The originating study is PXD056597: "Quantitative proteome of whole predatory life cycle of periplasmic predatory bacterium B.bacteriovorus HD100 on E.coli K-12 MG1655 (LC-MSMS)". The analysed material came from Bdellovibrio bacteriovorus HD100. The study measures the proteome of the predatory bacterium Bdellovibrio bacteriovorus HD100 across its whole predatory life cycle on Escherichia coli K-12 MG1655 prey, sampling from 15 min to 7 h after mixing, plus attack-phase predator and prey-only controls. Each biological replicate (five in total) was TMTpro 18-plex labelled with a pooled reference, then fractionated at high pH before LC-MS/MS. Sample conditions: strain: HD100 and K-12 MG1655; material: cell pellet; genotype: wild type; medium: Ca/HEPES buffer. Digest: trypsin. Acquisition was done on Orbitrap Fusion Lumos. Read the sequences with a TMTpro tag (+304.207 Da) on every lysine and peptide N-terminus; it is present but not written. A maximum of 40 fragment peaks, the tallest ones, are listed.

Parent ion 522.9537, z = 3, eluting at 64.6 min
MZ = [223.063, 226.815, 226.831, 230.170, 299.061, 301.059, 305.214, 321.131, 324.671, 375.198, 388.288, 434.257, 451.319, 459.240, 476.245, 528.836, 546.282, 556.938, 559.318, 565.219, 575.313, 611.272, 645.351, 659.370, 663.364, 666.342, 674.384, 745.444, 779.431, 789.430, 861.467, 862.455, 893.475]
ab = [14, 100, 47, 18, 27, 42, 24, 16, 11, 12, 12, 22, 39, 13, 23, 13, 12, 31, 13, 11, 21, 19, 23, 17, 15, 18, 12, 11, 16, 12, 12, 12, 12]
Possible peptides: {"EMTLNVVTAER": 0.99}
Mods: only the fixed ones | Precursor error: -1.0 ppm | Bonds covered: 7 of 10 | From protein: Probable periplasmic serine endoprotease DegP-like (algY, Q6MJH7) | Taxon: Bdellovibrio bacteriovorus
Fragment annotation:
cleaved tag	305.214
y3	375.198
b1	434.257
y4	476.245
y5	575.313
b3	666.342
y6	674.384
b4	779.431
b5	893.475